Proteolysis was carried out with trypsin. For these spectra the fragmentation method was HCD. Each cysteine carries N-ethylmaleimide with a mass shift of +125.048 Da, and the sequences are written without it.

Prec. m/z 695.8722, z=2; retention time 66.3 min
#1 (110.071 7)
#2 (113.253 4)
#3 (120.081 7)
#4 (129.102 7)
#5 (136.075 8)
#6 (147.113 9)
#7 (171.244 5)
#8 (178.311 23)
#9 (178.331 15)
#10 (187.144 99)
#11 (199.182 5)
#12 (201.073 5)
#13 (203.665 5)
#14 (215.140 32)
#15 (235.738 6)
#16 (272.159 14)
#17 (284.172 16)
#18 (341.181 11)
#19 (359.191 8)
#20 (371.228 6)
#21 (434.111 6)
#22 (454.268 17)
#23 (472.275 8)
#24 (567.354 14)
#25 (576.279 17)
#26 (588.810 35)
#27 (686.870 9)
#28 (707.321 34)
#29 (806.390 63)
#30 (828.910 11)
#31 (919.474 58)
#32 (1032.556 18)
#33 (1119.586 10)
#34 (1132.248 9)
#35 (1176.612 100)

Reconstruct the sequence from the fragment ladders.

The precursor has m/z 695.8722 and charge 2+, which gives a neutral mass of 1389.730 Da.

The y series goes from the C-terminus, and its starting value is water plus a proton (19.018):
y1 147.113: +128.095 = K
y2 284.172: +137.059 = H
y4 576.279: +292.107 = a mass that would fit E + Y
y5 707.321: +131.042 = M
y6 806.390: +99.069 = V
y7 919.474: +113.084 = L/I
y8 1032.556: +113.082 = L/I
y9 1119.586: +87.030 = S
y10 1176.612: +57.026 = G
MH+ minus the last y ion: 214.13 = a mass that would fit L/I + T

The b series goes from the N-terminus, and its starting value is a proton (1.007):
b2 215.140: +214.133 = a mass that would fit L/I + T
b3 272.159: +57.019 = G
b4 359.191: +87.032 = S
b5 472.275: +113.084 = L/I

Sequence with mass gaps: [214.133 Da]GSLLVM[292.107 Da]HK. I and L are not distinguished.

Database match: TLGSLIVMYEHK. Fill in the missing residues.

TL accounts for the 214.133 gap (calc. 214.132).
YE accounts for the 292.107 gap (calc. 292.106).
Peptide mass: 1389.733 Da (calculated).

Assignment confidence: 99%
Labelled peaks:
* 1176.612 = y10
* 187.144 = a2
* 806.390 = y6
* 919.474 = y7
* 588.810 = y10++
* 707.321 = y5
* 215.140 = b2
* 1032.556 = y8
* 576.279 = y4
* 454.268 = b5-H2O
* 284.172 = y2
* 567.354 = b6-H2O
* 272.159 = b3
* 341.181 = b4-H2O
* 1119.586 = y9
* 147.113 = y1
* 686.870 = precursor-H2O++
* 472.275 = b5
* 136.075 = imm Y
* 359.191 = b4
* 110.071 = imm H
* 129.102 = y1-H2O
* 371.228 = int LGSL